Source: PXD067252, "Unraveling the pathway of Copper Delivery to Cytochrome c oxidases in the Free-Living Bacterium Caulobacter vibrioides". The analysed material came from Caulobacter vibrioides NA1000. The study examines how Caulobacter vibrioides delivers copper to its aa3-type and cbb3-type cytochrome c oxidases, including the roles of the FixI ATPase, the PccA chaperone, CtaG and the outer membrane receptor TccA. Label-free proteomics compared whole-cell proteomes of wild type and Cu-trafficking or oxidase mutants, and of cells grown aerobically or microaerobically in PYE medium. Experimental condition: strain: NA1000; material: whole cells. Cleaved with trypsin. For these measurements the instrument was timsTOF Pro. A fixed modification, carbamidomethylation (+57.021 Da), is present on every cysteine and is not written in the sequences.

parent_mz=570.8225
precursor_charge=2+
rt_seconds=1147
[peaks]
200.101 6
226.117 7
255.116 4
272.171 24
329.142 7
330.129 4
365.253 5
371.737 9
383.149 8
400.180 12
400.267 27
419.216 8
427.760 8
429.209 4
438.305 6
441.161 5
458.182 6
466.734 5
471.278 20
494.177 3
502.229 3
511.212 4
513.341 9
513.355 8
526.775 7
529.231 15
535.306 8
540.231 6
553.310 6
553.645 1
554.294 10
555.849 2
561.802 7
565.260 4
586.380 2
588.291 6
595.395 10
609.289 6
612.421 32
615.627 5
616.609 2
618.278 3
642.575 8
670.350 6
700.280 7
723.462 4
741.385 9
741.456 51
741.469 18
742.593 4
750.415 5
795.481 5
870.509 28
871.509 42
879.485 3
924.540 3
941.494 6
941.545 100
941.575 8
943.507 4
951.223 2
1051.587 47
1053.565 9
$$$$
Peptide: AQAEEVLKPR 99%
Calculated monoisotopic mass: 1139.6299 Da | Precursor mass error: +0.5 ppm | Cleavages seen: 8 of 9 | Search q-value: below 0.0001 | Neutral mass: 1139.630 Da
Assigned peaks:
  272.171 y2
  400.267 y3
  513.355 y4
  612.421 y5
  741.456 y6
  870.509 y7
  941.545 y8
  471.278 y8^2
  535.306 y9^2
  200.101 b2
  400.180 b4
  529.231 b5
  741.385 b7
  595.395 y5-NH3
  723.462 y6-H2O
  1051.587 y9-H2O
  383.149 b4-NH3
  511.212 b5-H2O
  330.129 internal AEE